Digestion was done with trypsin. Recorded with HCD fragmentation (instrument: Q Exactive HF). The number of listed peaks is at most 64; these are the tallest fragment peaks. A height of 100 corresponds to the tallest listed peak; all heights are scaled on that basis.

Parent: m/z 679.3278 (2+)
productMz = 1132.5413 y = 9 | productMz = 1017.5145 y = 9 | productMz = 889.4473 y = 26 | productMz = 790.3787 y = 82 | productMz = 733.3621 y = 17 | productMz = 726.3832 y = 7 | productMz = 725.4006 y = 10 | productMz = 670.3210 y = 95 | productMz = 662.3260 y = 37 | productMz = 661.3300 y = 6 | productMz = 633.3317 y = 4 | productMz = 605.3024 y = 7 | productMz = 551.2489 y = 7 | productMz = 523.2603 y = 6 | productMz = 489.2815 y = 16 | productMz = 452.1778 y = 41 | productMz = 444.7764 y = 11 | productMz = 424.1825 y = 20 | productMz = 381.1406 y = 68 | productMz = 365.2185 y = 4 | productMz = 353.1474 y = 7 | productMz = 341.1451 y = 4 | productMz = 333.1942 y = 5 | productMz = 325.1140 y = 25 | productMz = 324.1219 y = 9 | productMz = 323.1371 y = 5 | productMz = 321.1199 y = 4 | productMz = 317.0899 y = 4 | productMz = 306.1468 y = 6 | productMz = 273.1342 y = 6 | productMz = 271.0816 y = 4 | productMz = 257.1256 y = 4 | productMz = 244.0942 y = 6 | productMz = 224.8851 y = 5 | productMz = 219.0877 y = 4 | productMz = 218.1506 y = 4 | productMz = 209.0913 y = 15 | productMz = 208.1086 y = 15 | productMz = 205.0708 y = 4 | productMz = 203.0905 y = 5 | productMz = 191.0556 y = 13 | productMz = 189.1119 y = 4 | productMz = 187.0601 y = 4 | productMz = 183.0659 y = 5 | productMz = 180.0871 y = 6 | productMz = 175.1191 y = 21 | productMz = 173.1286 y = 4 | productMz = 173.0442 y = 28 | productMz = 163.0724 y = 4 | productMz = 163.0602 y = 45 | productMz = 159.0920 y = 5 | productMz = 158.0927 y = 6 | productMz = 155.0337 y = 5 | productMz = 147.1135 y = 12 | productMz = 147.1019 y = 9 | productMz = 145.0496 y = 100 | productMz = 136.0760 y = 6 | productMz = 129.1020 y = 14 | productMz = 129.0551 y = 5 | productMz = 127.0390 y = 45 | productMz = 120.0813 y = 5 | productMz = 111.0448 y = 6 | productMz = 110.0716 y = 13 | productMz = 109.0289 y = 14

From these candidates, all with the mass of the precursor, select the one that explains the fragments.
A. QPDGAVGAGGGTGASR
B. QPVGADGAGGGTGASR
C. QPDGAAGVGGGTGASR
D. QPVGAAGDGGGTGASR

QPDGAVGAGGGTGASR, labeled A. Ion matches (b and y): 10 for A, 7 for B, 8 for C and 5 for D.

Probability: 99%
Peak identities: 158.09 -> y1-17; 175.12 -> y1; 208.11 -> b2-18; 209.09 -> b2-17; 244.09 -> DGA internal; 323.14 -> b3-18; 324.12 -> b3-17; 333.19 -> y3; 341.15 -> b3; 381.14 -> b4-17; 452.18 -> b5-17; 551.25 -> b6-17; 605.30 -> y7; 662.33 -> y8; 670.32 -> precursor-18^2; 733.36 -> y9; 790.38 -> y10; 889.45 -> y11; 1017.51 -> y13; 1132.54 -> y14